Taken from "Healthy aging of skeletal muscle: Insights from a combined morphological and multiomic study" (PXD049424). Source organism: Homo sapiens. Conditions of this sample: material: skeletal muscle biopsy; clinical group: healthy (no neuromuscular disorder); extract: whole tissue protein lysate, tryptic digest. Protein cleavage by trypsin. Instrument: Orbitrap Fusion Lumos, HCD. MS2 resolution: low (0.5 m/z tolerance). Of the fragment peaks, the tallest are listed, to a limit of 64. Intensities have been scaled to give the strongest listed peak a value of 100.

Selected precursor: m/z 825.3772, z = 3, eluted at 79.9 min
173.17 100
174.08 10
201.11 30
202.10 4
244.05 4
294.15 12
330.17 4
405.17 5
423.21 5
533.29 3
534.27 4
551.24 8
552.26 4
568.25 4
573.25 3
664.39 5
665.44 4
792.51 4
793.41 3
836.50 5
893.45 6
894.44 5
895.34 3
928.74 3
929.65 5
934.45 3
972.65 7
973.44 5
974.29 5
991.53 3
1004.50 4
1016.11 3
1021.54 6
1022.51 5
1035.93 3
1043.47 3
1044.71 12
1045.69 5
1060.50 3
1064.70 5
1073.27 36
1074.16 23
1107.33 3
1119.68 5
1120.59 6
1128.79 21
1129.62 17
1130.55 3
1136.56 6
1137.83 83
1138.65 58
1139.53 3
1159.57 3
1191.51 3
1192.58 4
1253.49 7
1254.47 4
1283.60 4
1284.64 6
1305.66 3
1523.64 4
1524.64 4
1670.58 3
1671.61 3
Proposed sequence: unidentified